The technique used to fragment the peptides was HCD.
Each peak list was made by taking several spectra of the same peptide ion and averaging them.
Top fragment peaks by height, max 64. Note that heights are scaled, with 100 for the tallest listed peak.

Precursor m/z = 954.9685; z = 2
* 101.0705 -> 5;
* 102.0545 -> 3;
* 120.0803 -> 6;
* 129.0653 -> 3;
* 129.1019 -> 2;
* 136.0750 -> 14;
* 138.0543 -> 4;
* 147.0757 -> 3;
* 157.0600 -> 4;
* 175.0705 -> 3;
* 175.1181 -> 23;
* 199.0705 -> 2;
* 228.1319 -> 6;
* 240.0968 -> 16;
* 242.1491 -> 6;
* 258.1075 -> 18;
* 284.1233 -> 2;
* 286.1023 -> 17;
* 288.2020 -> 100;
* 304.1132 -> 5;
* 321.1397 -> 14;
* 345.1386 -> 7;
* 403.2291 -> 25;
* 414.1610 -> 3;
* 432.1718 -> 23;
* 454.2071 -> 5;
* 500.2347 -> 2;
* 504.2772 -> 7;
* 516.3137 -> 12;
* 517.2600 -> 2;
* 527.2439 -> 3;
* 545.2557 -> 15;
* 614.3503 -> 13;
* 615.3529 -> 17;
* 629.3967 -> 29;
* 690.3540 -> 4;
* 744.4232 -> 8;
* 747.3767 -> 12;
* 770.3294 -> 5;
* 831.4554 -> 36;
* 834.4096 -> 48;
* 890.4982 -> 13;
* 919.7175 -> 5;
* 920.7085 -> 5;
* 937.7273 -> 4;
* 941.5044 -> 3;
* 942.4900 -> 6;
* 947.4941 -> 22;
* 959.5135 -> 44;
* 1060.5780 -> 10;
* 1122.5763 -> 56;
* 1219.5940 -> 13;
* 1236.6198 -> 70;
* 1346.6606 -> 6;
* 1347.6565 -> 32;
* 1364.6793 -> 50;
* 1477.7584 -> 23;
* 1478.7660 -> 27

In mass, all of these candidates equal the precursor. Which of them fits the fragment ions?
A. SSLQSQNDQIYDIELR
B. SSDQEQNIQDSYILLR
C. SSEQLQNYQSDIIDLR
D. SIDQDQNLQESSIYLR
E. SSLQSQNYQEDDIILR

Option C, SSEQLQNYQSDIIDLR.

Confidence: very strong
Explained peaks:
- imm(Q), 101.07
- imm(E), 102.05
- imm(Y), 136.08
- a2+, 147.08
- b2-H2O+, 157.06
- b2+, 175.07
- y1+, 175.12
- internal-EQ-H2O, 240.10
- internal-QL, 242.15
- internal-EQ, 258.11
- b3-H2O+, 286.10
- y2+, 288.20
- b3+, 304.11
- internal-SEQ, 345.14
- y3+, 403.23
- b4-H2O+, 414.16
- b4+, 432.17
- y4+, 516.31
- a5+, 517.26
- b5-H2O+, 527.24
- b5+, 545.26
- y5+, 629.40
- y6+, 744.42
- b7-NH3+, 770.33
- y7+, 831.46
- y8-H2O+, 941.50
- y8-NH3+, 942.49
- y8+, 959.51
- y9+, 1122.58
- y10-NH3+, 1219.59
- y10+, 1236.62
- y11-H2O+, 1346.66
- y11-NH3+, 1347.66
- y11+, 1364.68
- y12+, 1477.76
- y12+ isotope, 1478.77